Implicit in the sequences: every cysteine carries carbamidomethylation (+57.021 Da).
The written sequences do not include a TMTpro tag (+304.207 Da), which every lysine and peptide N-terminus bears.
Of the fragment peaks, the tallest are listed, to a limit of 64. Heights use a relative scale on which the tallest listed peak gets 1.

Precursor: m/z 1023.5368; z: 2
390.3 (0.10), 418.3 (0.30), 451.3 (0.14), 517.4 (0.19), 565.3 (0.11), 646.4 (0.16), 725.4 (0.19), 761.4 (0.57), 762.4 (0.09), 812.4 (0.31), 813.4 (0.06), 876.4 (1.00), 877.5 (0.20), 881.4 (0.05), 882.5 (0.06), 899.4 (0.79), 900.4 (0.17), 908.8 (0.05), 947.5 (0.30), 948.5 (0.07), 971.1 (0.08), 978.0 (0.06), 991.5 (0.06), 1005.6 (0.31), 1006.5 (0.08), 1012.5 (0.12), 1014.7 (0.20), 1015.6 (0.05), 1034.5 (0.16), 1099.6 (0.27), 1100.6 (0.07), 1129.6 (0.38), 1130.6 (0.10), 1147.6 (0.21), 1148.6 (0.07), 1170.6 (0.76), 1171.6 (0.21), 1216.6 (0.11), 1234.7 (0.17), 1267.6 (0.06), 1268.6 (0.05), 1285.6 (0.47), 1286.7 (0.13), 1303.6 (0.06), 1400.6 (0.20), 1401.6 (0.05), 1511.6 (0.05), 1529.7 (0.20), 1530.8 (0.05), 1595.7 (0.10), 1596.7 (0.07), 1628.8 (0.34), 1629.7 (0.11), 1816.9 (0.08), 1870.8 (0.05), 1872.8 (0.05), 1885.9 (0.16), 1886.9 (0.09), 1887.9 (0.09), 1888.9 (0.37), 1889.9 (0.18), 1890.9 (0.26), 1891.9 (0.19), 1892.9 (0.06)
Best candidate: IVEDDASISSCNK
Reliability: confident
Alternatives: none close
Modified residues: only the fixed ones
Formula: C73[13C]14H146N18[15N]4O31S
Theoretical neutral mass: 2045.0596 Da
Bond coverage: 12 of 12
Residues whose order the peaks leave open: none
Matched peaks: a1+ 390.3, b1+ 418.3, y1+ 451.3, b2+ 517.4, y2+ 565.3, b3+ 646.4, y3+ 725.4, b4+ 761.4, b4+ isotope 762.4, y4+ 812.4, y4+ isotope 813.4, b5+ 876.4, b5+ isotope 877.5, y5-H2O+ 881.4, y5-NH3+ 882.5, y5+ 899.4, y5+ isotope 900.4, b6+ 947.5, b6+ isotope 948.5, y6+ 1012.5, precursor-H2O++ 1014.7, b7+ 1034.5, y7+ 1099.6, y7+ isotope 1100.6, b8-H2O+ 1129.6, b8-H2O+ isotope 1130.6, b8+ 1147.6, b8+ isotope 1148.6, y8+ 1170.6, y8+ isotope 1171.6, b9-H2O+ 1216.6, b9+ 1234.7, y9-H2O+ 1267.6, y9+ 1285.6, y9+ isotope 1286.7, b10-H2O+ 1303.6, y10+ 1400.6, y10+ isotope 1401.6, y11-H2O+ 1511.6, y11+ 1529.7, y11+ isotope 1530.8, b12+ 1595.7, b12+ isotope 1596.7, y12+ 1628.8, y12+ isotope 1629.7

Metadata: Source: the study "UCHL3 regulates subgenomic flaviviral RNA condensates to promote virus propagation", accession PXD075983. Species: Homo sapiens. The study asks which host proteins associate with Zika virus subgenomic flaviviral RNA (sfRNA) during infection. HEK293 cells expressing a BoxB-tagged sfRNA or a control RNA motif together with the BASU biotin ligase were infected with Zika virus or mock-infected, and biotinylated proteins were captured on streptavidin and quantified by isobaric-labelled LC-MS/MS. The sample: strain: HEK293; material: streptavidin pulldown of cell lysate; extract: biotinylated proteins (BASU proximity labelling, streptavidin enrichment); mixed conditions: ZIKV sfRNA-BoxB or control RNA motif, Zika virus or mock infection. The peptides come from proteins digested with trypsin. Mass spectrometer: Q Exactive HF. Fragmentation method: CID. Fragments were measured at unit resolution, so match them within 0.5 m/z.